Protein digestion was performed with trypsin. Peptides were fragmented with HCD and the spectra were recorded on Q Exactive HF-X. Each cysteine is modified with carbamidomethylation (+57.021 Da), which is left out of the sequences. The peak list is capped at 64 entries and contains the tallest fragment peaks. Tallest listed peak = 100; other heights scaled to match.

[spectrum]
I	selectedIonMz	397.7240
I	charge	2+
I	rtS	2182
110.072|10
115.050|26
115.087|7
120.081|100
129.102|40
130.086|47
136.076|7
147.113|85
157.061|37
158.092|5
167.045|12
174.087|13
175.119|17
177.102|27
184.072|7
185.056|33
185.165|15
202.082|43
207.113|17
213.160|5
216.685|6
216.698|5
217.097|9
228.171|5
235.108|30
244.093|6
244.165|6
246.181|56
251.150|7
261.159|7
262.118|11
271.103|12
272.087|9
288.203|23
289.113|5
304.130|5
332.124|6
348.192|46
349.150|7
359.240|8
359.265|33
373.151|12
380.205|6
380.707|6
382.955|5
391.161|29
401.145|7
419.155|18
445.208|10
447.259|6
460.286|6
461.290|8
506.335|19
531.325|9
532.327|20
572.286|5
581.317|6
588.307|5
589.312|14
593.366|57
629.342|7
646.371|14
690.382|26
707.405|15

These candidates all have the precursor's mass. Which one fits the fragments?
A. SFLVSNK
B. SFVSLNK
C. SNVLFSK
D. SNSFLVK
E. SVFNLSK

Which one? D, SNSFLVK. The matched b and y ions number 6 for A, 4 for B, 4 for C, 8 for D and 2 for E.

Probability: 99%
Peaks accounted for:
* 147.113 = y1
* 246.181 = y2
* 359.265 = y3
* 506.335 = y4
* 593.366 = y5
* 707.405 = y6
* 202.082 = b2
* 289.113 = b3
* 129.102 = y1-18
* 130.086 = y1-17
* 228.171 = y2-18
* 690.382 = y6-17
* 184.072 = b2-18
* 185.056 = b2-17
* 271.103 = b3-18
* 272.087 = b3-17
* 419.155 = b4-17
* 174.087 = a2
* 185.165 = internal LV-28
* 207.113 = internal SF-28
* 213.160 = internal LV
* 217.097 = internal SF-18
* 235.108 = internal SF
* 261.159 = internal FL
* 348.192 = internal SFL
* 349.150 = internal NSF
* 447.259 = internal SFLV
* 120.081 = imm F